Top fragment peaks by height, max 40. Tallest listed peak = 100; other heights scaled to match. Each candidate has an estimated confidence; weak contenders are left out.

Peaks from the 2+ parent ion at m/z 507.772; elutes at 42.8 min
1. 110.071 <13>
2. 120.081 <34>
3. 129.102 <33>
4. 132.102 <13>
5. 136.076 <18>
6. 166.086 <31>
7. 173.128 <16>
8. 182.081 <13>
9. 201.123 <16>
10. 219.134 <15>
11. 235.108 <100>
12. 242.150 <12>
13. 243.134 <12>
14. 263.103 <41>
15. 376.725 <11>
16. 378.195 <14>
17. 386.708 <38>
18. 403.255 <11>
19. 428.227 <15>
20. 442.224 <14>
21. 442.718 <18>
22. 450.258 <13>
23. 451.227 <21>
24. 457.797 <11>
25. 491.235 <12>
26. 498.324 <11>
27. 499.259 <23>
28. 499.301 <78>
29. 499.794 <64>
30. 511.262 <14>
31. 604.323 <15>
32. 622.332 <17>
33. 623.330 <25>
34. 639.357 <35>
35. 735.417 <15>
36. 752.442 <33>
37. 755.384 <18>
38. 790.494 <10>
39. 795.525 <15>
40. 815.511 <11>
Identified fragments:
110.071 imm H
120.081 imm F
132.102 y1
235.108 a2
242.150 y2-18
243.134 y2-17
263.103 b2
376.725 y6^2
378.195 b6^2
442.224 b7^2
450.258 y7^2
499.259 prec-17^2
511.262 y4
622.332 y5-17
623.330 b5-18
639.357 y5
735.417 y6-17
752.442 y6
755.384 b6
What it could be:
1) DFIKHNQL (prob. 0.99)
From protein: Protein disulfide-isomerase (P4HB, P07237)
Position in protein: 227-234
Protein's organism: Homo sapiens
Precursor neutral mass: 1013.529 Da
Order not fixed by the main ion series: H5-N6

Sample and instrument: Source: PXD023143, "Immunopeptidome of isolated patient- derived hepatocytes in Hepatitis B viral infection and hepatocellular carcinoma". Sample: Homo sapiens. Sample conditions: extract: HLA-I bound peptides (immunoprecipitation). The experiment did not involve protease digestion of the sample. Setup: Orbitrap Fusion Lumos, HCD.